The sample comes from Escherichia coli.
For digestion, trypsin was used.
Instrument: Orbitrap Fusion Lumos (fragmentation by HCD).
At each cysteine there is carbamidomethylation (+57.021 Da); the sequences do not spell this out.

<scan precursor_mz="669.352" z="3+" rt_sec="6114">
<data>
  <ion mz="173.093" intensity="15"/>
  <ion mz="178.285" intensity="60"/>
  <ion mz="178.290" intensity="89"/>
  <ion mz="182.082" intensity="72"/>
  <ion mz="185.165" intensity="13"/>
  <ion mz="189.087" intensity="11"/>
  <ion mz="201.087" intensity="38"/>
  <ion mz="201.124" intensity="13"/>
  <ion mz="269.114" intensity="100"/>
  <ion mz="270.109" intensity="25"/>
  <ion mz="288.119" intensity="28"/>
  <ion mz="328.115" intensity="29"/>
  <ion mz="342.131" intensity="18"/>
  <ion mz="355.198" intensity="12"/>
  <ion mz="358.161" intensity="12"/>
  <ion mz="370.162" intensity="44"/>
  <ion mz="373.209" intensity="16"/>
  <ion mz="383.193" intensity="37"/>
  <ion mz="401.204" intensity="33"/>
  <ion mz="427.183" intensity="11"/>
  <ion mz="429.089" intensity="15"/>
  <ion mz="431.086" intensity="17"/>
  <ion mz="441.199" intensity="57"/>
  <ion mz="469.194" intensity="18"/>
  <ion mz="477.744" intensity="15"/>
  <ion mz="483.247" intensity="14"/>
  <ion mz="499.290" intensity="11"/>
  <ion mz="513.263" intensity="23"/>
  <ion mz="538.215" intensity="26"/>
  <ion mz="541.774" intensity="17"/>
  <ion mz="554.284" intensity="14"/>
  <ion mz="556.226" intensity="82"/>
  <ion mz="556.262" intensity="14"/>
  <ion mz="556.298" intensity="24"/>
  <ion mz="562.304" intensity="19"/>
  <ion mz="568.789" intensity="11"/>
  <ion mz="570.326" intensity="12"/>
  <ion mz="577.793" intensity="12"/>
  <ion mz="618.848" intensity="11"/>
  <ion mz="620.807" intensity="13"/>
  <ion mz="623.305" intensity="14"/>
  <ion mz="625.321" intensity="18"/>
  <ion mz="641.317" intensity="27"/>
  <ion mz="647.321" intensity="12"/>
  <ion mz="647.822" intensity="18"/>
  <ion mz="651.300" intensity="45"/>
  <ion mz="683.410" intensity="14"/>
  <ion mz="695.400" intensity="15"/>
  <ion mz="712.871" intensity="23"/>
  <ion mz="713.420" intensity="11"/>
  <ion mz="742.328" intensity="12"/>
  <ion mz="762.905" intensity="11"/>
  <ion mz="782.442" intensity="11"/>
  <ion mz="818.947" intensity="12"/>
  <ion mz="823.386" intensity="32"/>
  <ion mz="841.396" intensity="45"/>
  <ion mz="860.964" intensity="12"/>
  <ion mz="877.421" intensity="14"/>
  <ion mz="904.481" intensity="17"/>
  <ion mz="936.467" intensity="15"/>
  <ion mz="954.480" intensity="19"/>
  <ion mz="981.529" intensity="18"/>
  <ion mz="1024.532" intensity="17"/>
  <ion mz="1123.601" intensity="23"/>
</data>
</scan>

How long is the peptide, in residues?
The peptide is 20 residues long.

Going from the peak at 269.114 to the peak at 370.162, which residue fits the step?
The residue mass of threonine (T) is 101.048, which matches the gap of 101.048.

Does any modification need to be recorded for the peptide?
None.

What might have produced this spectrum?
AESIPEDVIAGASALVLTSY, confident, 99%

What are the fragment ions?
* 269.114 = y2
* 182.082 = y1
* 441.199 = internal PEDV
* 841.396 = b8
* 370.162 = y3
* 201.087 = b2
* 383.193 = b4-H2O
* 401.204 = b4
* 823.386 = b8-H2O
* 288.119 = b3
* 270.109 = b3-H2O
* 954.480 = b9
* 981.529 = y10
* 625.321 = internal PEDVIA
* 342.131 = internal PED
* 373.209 = a4
* 695.400 = y6
* 173.093 = a2
* 936.467 = b9-H2O
* 483.247 = y4
* 554.284 = internal PEDVI
* 742.328 = b7

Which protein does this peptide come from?
Guanosine-inosine kinase (gsk, P0AEW8), residues 176 to 195.